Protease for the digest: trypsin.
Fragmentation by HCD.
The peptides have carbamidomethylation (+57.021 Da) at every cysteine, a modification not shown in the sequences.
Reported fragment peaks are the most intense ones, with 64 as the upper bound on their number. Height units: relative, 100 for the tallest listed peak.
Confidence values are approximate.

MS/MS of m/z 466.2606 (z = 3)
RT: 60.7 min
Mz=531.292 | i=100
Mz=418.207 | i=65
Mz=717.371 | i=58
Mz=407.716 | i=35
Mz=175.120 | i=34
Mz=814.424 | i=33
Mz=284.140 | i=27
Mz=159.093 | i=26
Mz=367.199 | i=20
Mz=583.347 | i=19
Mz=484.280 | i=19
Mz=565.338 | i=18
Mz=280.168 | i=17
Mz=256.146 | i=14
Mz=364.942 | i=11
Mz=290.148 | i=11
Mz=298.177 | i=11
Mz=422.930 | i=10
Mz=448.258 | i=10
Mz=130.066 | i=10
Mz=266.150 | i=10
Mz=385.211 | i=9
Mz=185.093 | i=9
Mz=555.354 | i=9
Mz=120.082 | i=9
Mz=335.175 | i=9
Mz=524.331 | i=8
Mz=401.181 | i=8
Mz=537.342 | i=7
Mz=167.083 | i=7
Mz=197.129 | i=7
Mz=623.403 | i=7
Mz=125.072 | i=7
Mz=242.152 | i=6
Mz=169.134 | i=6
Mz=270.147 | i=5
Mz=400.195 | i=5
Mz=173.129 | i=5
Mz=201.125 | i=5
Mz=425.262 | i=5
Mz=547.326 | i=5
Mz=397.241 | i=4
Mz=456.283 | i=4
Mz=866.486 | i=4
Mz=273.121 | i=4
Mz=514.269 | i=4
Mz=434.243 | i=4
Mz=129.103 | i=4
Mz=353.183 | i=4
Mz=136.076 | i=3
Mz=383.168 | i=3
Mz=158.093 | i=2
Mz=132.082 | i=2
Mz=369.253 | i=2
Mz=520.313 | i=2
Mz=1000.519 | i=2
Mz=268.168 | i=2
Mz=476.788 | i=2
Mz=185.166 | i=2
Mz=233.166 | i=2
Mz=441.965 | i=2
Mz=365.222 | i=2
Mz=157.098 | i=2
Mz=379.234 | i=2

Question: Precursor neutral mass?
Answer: 1395.760 Da, from (m/z − 1.00728) × 3.

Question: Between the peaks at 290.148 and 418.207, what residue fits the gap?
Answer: With a residue mass of 128.059, glutamine (Q) matches the gap of 128.059.

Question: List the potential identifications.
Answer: VPSLSVPWLQDR
Match probability: 99%

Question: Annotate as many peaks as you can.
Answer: y4 (531.292) | y3 (418.207) | y5 (717.371) | y6 2+ (407.716) | y1 (175.120) | y6 (814.424) | int(PW) (284.140) | imm. W (159.093) | b6 (583.347) | b5 (484.280) | b6-H2O (565.338) | int(PSL-H2O) (280.168) | int(PW-CO) (256.146) | y2 (290.148) | int(PSL) (298.177) | y4 2+ (266.150) | int(PSLS) (385.211) | int(PS) (185.093) | a6 (555.354) | y3-NH3 (401.181) | int(PS-H2O) (167.083) | b2 (197.129) | int(LQ) (242.152) | a2 (169.134) | y3-H2O (400.195) | int(SL-CO) (173.129) | int(SL) (201.125) | a5 (456.283) | b8 (866.486) | y2-NH3 (273.121) | y4-NH3 (514.269) | y1-NH3 (158.093) | y8 (1000.519) | int(PS-CO) (157.098) | b4-H2O (379.234)

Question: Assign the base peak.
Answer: m/z 531.292 is labelled y4, which refers to the last 4 residues (LQDR), charge 1+.